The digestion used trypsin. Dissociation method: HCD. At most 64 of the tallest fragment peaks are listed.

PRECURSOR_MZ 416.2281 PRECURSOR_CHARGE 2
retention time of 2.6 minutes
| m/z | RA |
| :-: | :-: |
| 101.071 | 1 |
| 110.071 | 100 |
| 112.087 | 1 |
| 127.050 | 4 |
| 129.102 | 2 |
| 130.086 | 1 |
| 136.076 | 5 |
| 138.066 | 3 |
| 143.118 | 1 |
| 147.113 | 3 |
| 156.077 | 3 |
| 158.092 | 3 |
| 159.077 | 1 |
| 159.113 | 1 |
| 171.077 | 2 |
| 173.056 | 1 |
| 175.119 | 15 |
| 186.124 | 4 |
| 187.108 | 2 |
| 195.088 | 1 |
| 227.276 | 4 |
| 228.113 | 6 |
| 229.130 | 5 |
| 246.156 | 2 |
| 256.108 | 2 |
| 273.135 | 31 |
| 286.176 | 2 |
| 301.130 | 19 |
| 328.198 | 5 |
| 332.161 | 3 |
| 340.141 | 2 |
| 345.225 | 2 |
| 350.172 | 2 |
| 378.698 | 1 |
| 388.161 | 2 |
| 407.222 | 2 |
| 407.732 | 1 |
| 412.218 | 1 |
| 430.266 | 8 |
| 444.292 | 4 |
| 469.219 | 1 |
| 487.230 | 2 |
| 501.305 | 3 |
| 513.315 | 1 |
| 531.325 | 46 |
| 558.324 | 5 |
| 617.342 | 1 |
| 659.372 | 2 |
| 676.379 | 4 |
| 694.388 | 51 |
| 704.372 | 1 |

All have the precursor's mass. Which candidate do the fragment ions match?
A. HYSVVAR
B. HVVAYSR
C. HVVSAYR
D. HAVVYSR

Option A, HYSVVAR. Match counts for b and y ions: 9 for A, 2 for B, 2 for C and 2 for D.

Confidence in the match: firm, 99%
What each peak is: imm. H (110.071) | y6+ (694.388) | y5+ (531.325) | a2+ (273.135) | b2+ (301.130) | y1+ (175.119) | imm. Y (136.076) | y3-NH3+ (328.198) | y2-NH3+ (229.130) | y6-H2O+ (676.379) | y4+ (444.292) | y1-NH3+ (158.092) | int. YSV-H2O (332.161) | int. YSV (350.172) | int. SV (187.108) | p-H2O++ (407.222) | int. SVV (286.176) | b3+ (388.161) | b4+ (487.230) | y2+ (246.156) | y3+ (345.225) | int. SV-CO (159.113) | b4-H2O+ (469.219) | y5-H2O+ (513.315) | imm. R-NH3 (112.087)